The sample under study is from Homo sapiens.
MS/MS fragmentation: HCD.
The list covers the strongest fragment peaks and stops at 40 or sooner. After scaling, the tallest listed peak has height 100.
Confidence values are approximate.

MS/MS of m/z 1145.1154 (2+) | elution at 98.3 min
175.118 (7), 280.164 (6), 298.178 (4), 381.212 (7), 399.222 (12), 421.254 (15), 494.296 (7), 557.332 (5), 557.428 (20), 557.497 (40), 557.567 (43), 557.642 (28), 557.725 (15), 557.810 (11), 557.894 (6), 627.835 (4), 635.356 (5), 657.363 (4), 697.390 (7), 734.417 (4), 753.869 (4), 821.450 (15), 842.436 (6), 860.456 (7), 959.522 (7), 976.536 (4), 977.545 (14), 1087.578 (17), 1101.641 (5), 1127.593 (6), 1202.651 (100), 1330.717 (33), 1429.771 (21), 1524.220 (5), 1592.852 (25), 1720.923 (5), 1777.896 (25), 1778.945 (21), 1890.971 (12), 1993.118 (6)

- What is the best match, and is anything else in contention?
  {"PSITLGQYVQPQGVSVVDFVR": 0.99}

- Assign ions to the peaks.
  y1 = 175.118, b3-H2O = 280.164, b3 = 298.178, b4-H2O = 381.212, b4 = 399.222, y3 = 421.254, b5-H2O = 494.296, y5 = 635.356, b7 = 697.390, y6 = 734.417, y7 = 821.450, b8-H2O = 842.436, b8 = 860.456, b9 = 959.522, y9 = 977.545, b10 = 1087.578, y11 = 1202.651, y12 = 1330.717, y13 = 1429.771, y14 = 1592.852, y15 = 1720.923, y16 = 1777.896, y17 = 1890.971

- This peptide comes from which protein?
  Elongation factor Ts, mitochondrial (TSFM, P43897), residues 292 to 312.

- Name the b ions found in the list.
  b3, b4, b7, b8, b9 and b10.